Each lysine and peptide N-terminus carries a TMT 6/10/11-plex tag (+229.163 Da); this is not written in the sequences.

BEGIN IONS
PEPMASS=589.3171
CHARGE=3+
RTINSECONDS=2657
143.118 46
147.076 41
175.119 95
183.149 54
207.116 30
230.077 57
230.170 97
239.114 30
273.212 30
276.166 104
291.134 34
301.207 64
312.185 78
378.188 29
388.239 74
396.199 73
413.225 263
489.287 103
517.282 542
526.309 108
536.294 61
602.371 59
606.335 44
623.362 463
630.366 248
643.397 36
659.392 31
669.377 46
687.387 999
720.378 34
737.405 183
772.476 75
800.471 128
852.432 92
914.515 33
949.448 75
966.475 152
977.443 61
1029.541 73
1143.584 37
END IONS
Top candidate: ASELGINDNPIHTR
Reliability: high, 99%
Elemental formula: C72[13C]4H125N22[15N]O25 | Theoretical neutral mass: 1764.9322 Da | Matched intensity: 93% | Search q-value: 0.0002 | Taxon: Drosophila melanogaster | Order not fixed by the main ion series: none
Explained peaks: 175.12: y1; 207.12: y3^2; 230.08: internal-ND; 230.17: tag ion; 239.11: internal-HT; 273.21: a1; 276.17: y2; 301.21: b1; 312.19: y5^2; 388.24: b2; 396.20: y3-NH3; 413.23: y3; 489.29: a3; 517.28: b3; 526.31: y4; 602.37: a4; 606.34: y5-NH3; 623.36: y5; 630.37: b4; 659.39: a5; 669.38: b5-H2O; 687.39: b5; 720.38: y6-NH3; 737.41: y6; 772.48: a6; 800.47: b6; 852.43: y7; 914.52: b7; 949.45: y8-NH3; 966.48: y8; 1029.54: b8; 1143.58: b9

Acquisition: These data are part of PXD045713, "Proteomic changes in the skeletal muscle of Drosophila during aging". Sample: Drosophila melanogaster. The sample: run type: fraction series; strain: w1118; material: thorax (skeletal muscle), male; mixed conditions: age 1 week and 8 weeks; fraction: 10. Digest: trypsin. How were the spectra acquired? On Orbitrap Fusion, using HCD.